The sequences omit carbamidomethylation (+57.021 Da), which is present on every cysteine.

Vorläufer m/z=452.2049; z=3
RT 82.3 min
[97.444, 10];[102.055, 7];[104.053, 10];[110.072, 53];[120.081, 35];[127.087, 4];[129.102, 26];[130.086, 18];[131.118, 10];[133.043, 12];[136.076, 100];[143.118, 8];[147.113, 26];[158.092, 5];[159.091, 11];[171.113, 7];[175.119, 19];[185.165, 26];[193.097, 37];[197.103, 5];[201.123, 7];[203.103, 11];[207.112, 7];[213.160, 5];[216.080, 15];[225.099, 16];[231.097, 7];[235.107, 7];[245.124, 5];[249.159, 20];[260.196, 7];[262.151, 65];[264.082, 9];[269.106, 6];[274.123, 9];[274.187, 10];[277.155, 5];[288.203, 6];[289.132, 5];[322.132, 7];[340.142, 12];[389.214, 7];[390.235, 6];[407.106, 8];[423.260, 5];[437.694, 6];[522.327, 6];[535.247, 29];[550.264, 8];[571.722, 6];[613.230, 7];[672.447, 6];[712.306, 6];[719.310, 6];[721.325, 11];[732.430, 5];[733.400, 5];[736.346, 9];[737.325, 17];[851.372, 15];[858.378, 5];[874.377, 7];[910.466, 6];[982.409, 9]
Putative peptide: VLCMDWCKDK (very high)
Elemental formula: C57H91N15O17S3
Protein match: Guanine nucleotide-binding protein subunit beta-5 (Gnb5, P62881)
Residues: 108-117
Neutral mass: 1353.593 Da
Order not shown by the fragments: V1-L2, K8-D9
Ions assigned:
[97.444, 10] <?>;[102.055, 7] <?>;[104.053, 10] <imm. M>;[110.072, 53] <?>;[120.081, 35] <?>;[127.087, 4] <?>;[129.102, 26] <y1-H2O>;[130.086, 18] <y1-NH3>;[131.118, 10] <?>;[133.043, 12] <imm. C(cam)>;[136.076, 100] <?>;[143.118, 8] <?>;[147.113, 26] <y1>;[158.092, 5] <?>;[159.091, 11] <imm. W>;[171.113, 7] <?>;[175.119, 19] <?>;[185.165, 26] <a2>;[193.097, 37] <?>;[197.103, 5] <?>;[201.123, 7] <?>;[203.103, 11] <?>;[207.112, 7] <?>;[213.160, 5] <b2>;[216.080, 15] <?>;[225.099, 16] <?>;[231.097, 7] <?>;[235.107, 7] <?>;[245.124, 5] <?>;[249.159, 20] <?>;[260.196, 7] <?>;[262.151, 65] <?>;[264.082, 9] <?>;[269.106, 6] <?>;[274.123, 9] <?>;[274.187, 10] <?>;[277.155, 5] <?>;[288.203, 6] <?>;[289.132, 5] <?>;[322.132, 7] <?>;[340.142, 12] <?>;[389.214, 7] <?>;[390.235, 6] <y3>;[407.106, 8] <?>;[423.260, 5] <?>;[437.694, 6] <?>;[522.327, 6] <?>;[535.247, 29] <?>;[550.264, 8] <y4>;[571.722, 6] <y8²⁺>;[613.230, 7] <?>;[672.447, 6] <?>;[712.306, 6] <?>;[719.310, 6] <?>;[721.325, 11] <?>;[732.430, 5] <?>;[733.400, 5] <?>;[736.346, 9] <y5>;[737.325, 17] <?>;[851.372, 15] <y6>;[858.378, 5] <?>;[874.377, 7] <?>;[910.466, 6] <?>;[982.409, 9] <y7>

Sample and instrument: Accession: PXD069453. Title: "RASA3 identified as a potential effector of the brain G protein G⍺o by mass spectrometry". Sample from Mus musculus. Sample details: material: whole brain lysate immunoprecipitate; treatment: anti-Gαo IP, GDP; dose: 100 µM nucleotide; extract: gel plug in-gel tryptic digest. Proteolysis: trypsin. Acquisition details: instrument Q Exactive Plus, fragmentation HCD.